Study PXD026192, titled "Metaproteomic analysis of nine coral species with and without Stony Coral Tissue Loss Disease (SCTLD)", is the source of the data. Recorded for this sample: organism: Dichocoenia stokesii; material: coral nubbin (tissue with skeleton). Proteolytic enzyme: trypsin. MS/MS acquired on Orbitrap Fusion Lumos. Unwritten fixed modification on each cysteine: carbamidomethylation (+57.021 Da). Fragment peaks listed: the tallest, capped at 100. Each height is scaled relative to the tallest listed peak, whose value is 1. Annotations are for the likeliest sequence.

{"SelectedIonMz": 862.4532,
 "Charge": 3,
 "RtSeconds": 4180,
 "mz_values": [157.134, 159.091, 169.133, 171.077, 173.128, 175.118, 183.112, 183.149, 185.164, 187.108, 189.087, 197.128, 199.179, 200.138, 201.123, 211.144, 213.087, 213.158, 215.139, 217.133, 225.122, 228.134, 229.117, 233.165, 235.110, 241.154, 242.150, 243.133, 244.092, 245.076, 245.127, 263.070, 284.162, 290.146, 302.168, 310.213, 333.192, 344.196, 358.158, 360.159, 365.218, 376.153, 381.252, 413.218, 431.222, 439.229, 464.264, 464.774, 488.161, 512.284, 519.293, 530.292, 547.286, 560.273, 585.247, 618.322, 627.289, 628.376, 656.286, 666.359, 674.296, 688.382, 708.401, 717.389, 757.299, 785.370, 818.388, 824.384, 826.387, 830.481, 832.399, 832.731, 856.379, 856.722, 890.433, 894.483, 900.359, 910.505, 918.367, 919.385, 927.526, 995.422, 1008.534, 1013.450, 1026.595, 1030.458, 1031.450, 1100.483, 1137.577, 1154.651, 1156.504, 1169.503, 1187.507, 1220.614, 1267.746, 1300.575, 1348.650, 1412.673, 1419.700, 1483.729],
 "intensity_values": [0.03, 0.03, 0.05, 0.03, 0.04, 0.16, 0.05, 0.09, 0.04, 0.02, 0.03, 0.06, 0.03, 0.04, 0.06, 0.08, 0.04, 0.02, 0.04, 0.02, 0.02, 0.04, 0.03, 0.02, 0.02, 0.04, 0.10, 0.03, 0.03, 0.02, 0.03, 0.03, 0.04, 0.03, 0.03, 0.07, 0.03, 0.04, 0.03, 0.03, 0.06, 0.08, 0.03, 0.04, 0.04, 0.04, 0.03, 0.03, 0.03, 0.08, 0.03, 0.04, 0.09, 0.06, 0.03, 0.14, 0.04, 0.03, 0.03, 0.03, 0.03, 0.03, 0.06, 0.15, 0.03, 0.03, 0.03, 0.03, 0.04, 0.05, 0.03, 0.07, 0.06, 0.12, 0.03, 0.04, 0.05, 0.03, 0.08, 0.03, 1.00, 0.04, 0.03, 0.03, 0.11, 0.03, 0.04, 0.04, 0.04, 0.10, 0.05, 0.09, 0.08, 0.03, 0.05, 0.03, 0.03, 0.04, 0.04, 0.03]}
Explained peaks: 175.118 y1 +R; 290.146 y2 +N[+0.9840]; 547.286 y5 +GTV; 618.322 y6 +A; 717.389 y7 +V; 830.481 y8 +L; 927.526 y9 +P; 464.264 y9²⁺; 1026.595 y10 +V; 1154.651 y11 +Q; 1267.746 y12 +L; 189.087 b2 +TS; 302.168 b3 +I; 674.296 b6 +EDQ; 918.367 b8 +DE; 1031.450 b9 +L; 910.505 y9-NH3; 171.077 b2-H2O; 284.162 b3-H2O; 656.286 b6-H2O; 900.359 b8-H2O; 1013.450 b9-H2O; 1100.483 b10-H2O; 1187.507 b11-H2O; 1300.575 b12-H2O; 169.133 internal VP-CO; 173.128 internal SI-CO; 183.112 internal SI-H2O; 183.149 internal PL-CO; 185.164 internal LV-CO; 197.128 internal VP; 200.138 internal QV-CO; 201.123 internal SI; 211.144 internal PL; 213.158 internal LV; 215.139 internal IE-CO; 225.122 internal IE-H2O; 228.134 internal QV; 242.150 internal LQ; 243.133 internal IE; 244.092 internal DQ; 245.076 internal ED; 310.213 internal VPL; 358.158 internal IED; 381.252 internal PLVA; 488.161 internal EDQD
Putative peptide: TSIEDQDELSSLLQVPLVAGTVN[+0.9840]R (prob. 99%)
Explained intensity: 61%; Backbone bonds with an ion: 15 of 23